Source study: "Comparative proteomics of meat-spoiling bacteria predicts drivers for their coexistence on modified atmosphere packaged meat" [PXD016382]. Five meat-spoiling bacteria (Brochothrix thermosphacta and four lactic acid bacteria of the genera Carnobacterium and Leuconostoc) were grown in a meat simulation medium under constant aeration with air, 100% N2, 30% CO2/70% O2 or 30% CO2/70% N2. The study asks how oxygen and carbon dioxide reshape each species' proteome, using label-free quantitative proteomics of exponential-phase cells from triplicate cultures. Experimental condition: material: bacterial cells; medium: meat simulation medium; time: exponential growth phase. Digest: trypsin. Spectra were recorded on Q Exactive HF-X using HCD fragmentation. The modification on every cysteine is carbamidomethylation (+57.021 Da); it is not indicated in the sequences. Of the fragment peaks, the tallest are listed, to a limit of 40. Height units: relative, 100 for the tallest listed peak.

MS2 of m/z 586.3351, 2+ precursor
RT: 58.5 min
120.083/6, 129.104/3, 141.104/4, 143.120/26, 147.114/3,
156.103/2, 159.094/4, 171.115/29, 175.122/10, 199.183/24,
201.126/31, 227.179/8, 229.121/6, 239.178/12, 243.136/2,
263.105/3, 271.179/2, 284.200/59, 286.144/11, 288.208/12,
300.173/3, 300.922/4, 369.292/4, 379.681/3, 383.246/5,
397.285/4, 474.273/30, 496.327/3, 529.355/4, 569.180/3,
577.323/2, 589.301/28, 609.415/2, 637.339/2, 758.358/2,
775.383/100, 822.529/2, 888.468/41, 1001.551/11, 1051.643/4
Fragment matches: 175.122 y1+, 288.208 y2+, 474.273 y4+, 589.301 y5+, 775.383 y6+, 888.468 y7+, 1001.551 y8+, 171.115 b2+, 284.200 b3+, 397.285 b4+, 271.179 y2-NH3+, 758.358 y6-NH3+, 379.681 y6-NH3++, 143.120 a2+, 369.292 a4+, 577.323 prec-H2O++, 199.183 int. LL-CO, 227.179 int. LL, 243.136 int. EL, 300.173 int. IW, 159.094 imm W
Best match: GLLIWDGELR
Match confidence: fairly high
Lower-ranked matches: GLIIWDGELR (very low)
The sequence fits with Ile and with Leu.
Calculated monoisotopic mass: 1170.6397 Da | Error: +13.6 ppm | Share of listed intensity explained: 79%